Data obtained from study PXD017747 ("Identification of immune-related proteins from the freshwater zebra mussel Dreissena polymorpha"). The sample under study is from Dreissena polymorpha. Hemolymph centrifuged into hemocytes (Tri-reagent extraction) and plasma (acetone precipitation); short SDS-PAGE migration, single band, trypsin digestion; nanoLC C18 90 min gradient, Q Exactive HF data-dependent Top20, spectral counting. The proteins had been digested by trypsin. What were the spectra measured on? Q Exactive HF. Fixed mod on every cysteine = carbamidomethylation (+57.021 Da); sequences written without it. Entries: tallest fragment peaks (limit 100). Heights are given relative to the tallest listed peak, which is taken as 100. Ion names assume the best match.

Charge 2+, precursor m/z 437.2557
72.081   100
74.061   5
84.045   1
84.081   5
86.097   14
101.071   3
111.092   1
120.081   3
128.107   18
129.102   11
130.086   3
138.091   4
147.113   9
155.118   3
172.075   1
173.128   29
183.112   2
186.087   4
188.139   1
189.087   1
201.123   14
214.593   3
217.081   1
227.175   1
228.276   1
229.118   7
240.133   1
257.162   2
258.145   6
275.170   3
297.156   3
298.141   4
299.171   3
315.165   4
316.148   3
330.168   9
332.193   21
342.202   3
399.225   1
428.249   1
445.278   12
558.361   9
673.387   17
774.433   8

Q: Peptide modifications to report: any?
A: No, nothing to report.

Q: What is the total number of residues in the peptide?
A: It has 8 residues.

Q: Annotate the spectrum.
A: 147.113 -> y1 | 275.170 -> y2 | 332.193 -> y3 | 445.278 -> y4 | 558.361 -> y5 | 673.387 -> y6 | 774.433 -> y7 | 201.123 -> b2 | 316.148 -> b3 | 129.102 -> y1-H2O | 130.086 -> y1-NH3 | 257.162 -> y2-H2O | 258.145 -> y2-NH3 | 315.165 -> y3-NH3 | 183.112 -> b2-H2O | 298.141 -> b3-H2O | 173.128 -> a2 | 428.249 -> p-H2O^2+ | 186.087 -> int. GQ | 189.087 -> int. TD-CO | 217.081 -> int. TD | 227.175 -> int. LL | 229.118 -> int. DL | 299.171 -> int. LGQ | 330.168 -> int. TDL | 342.202 -> int. DLL | 399.225 -> int. DLLG | 72.081 -> imm. V | 74.061 -> imm. T | 84.045 -> imm. Q-NH3 | 84.081 -> imm. K-NH3 | 86.097 -> imm. L/I | 101.071 -> imm. Q

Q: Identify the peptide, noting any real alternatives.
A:
1) VTDLLGQK | almost certain, 99%

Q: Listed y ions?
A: y1, y2, y3, y4, y5, y6 and y7.

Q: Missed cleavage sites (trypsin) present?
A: Zero.

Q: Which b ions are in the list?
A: b2 and b3.

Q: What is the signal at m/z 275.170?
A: The signal at m/z 275.170 corresponds to y2, namely the last 2 residues (QK), charge 1+.